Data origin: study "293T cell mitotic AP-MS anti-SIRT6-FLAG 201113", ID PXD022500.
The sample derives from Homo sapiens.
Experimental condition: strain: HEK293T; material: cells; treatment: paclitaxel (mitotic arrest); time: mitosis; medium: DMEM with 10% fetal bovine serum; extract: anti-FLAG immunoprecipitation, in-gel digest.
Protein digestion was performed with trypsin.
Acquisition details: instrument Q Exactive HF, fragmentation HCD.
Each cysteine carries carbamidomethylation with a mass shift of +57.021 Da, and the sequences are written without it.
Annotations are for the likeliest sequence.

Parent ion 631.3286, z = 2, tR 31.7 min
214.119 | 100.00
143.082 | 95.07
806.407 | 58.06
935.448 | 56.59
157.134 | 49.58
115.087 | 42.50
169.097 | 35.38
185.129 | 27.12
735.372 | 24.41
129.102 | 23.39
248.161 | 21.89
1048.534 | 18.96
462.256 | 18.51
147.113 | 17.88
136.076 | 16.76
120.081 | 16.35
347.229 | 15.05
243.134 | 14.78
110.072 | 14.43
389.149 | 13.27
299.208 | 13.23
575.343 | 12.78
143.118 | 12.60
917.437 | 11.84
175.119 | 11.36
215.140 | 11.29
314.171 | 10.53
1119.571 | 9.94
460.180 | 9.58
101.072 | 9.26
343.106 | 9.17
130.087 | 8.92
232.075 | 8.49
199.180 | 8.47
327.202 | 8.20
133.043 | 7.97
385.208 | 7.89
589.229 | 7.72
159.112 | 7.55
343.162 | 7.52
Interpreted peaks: 147.113 is y1 +K; 248.161 is y2 +T; 347.229 is y3 +V; 462.256 is y4 +D; 575.343 is y5 +L; 735.372 is y6 +C; 806.407 is y7 +A; 935.448 is y8 +E; 1048.534 is y9 +L; 1119.571 is y10 +A; 143.082 is b2 +AA; 214.119 is b3 +A; 327.202 is b4 +L; 129.102 is y1-H2O; 130.087 is y1-NH3; 917.437 is y8-H2O; 115.087 is a2; 299.208 is a4; 157.134 is internal AL-CO; 185.129 is internal AL; 215.140 is internal LE-CO; 232.075 is internal AC; 243.134 is internal LE; 314.171 is internal ALE; 385.208 is internal AALE; 389.149 is internal CLD; 133.043 is C(cam) immonium
Best candidate: AAALEACLDVTK
Match probability: 99%
Elemental formula: C53H92N14O19S
Monoisotopic mass: 1260.6384 Da
Backbone bonds with an ion: 10 of 11
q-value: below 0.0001
Order not fixed by the main ion series: none